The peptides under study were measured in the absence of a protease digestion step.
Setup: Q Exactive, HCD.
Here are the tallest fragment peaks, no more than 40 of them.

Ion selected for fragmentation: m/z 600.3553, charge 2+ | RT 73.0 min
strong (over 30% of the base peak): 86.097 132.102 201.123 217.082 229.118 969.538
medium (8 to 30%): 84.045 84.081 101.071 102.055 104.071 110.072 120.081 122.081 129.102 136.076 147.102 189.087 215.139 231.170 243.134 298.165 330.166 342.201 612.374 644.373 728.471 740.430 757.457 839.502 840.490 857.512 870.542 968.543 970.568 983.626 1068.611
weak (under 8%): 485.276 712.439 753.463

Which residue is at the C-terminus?
Leucine or isoleucine [L/I].

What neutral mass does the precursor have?
A neutral mass of 1198.696 Da follows from (m/z − 1.00728) × 2.

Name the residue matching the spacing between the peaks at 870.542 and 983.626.
A difference of 113.084 is observed; it matches leucine or isoleucine (L/I), residue mass 113.084.

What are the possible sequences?
SEIILRQEVL
Certainty: 0.99
Other contenders: none

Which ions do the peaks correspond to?
84.05 [immonium E-H2O], 86.10 [immonium L/I], 101.07 [immonium Q], 102.06 [immonium E], 132.10 [y1], 189.09 [a2], 201.12 [internal EV-CO], 215.14 [internal EI-CO], 217.08 [b2], 229.12 [internal EV], 231.17 [y2], 243.13 [internal EI], 330.17 [b3], 342.20 [y3-H2O], 485.28 [b8^2+], 644.37 [y5], 712.44 [b6], 740.43 [y6-NH3], 757.46 [y6], 840.49 [b7], 870.54 [y7], 969.54 [b8], 983.63 [y8], 1068.61 [b9]

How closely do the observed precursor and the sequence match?
The m/z calculates to 600.3533, so the error is +3.3 ppm.

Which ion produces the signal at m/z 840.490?
The annotation at m/z 840.490 is b7, which stands for the first 7 residues (SEIILRQ), charge 1+.

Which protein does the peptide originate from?
GPI alpha-1,4-mannosyltransferase I, stabilizing subunit (PIGX, Q8TBF5), residues 44 to 53.